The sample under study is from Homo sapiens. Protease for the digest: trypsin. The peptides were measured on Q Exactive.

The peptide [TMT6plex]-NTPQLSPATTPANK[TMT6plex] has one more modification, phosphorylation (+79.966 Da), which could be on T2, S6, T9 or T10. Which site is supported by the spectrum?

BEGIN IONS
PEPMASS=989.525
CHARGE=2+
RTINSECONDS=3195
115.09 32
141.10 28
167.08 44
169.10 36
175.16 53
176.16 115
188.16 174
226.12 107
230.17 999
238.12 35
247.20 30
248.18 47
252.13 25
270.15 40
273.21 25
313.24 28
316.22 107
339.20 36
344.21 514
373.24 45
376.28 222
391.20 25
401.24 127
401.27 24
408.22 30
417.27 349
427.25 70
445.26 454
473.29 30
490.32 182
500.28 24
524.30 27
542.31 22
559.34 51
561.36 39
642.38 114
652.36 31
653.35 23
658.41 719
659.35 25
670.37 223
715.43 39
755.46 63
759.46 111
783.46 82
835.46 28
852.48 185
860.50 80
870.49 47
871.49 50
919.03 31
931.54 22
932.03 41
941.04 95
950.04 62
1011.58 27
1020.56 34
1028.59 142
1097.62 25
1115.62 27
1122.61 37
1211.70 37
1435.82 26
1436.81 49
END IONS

Fits S6, not T9: y_6 at 860.50, y_7 at 931.54 and y_8 at 1028.59. The ions b_2 at 445.26, b_3 at 542.31 and b_5 at 783.46 fit S6 and not T2. On the basis of y_5 at 759.46, y_6 at 860.50 and y_8 at 1028.59, the site that fits is S6, not T10. The peptide is [TMT6plex]-NTPQLS[Phospho]PATTPANK[TMT6plex], with the modification on S6.

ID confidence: secure
Fragment assignments: 141.10 -> int. PA-CO | 169.10 -> int. PA | 226.12 -> int. PQ | 230.17 -> cleaved tag | 252.13 -> int. PAT-H2O | 270.15 -> int. PAT | 316.22 -> a_1 | 339.20 -> int. PQL | 344.21 -> b_1 | 376.28 -> y_1 | 417.27 -> a_2 | 427.25 -> b_2-H2O | 445.26 -> b_2 | 473.29 -> y_2-NH3 | 490.32 -> y_2 | 524.30 -> b_3-H2O | 542.31 -> b_3 | 561.36 -> y_3 | 642.38 -> a_4 | 652.36 -> b_4-H2O | 653.35 -> b_4-NH3 | 658.41 -> y_4 | 670.37 -> b_4 | 755.46 -> a_5 | 759.46 -> y_5 | 783.46 -> b_5 | 852.48 -> b_6-H3PO4 | 860.50 -> y_6 | 931.54 -> y_7 | 1020.56 -> b_8-H3PO4 | 1028.59 -> y_8 | 1097.62 -> y_9-H3PO4 | 1435.82 -> y_12-H3PO4